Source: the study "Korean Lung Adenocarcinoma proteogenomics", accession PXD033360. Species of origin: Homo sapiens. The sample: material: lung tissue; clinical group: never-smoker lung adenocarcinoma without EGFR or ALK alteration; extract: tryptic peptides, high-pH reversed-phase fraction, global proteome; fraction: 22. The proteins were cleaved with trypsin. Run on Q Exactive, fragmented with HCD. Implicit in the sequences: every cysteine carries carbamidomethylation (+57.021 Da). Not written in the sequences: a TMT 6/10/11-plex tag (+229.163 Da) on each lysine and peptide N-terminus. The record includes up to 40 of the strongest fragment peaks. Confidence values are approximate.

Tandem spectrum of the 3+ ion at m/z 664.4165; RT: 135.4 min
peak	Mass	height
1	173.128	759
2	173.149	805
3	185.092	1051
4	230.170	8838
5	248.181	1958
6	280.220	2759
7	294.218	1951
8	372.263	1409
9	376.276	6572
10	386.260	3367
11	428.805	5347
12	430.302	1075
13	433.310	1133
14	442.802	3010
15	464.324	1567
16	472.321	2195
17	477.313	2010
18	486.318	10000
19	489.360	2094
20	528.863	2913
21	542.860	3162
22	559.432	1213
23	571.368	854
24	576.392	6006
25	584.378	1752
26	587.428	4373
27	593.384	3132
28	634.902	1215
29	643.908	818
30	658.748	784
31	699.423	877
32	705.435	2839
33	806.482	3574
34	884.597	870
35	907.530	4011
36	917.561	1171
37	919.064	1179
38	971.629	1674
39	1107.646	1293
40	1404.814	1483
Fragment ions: b5++ (486.318), cleaved tag (230.170), y1+ (376.276), y3+ (576.392), b1+ (587.428), y6+ (907.530), y5+ (806.482), b3++ (386.260), b6++ (542.860), b7++ (593.384), b4++ (442.802), y4+ (705.435), y2+ (489.360), b5-H2O++ (477.313), b1++ (294.218), b7-H2O++ (584.378), b5+ (971.629), y11+ (1404.814), y8+ (1107.646), b8-H2O++ (634.902), a1+ (559.432), internal PS (185.092), b9-H2O++ (699.423), b4+ (884.597), b8++ (643.908), parent-NH3+++ (658.748)
Rank 1: KPSISITTESLK (99%)
Modified residues: only the fixed ones
Mass error: -0.3 ppm
Matched intensity: 76%
Backbone bonds with an ion: 10 of 11
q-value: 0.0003
Neutral mass: 1990.228 Da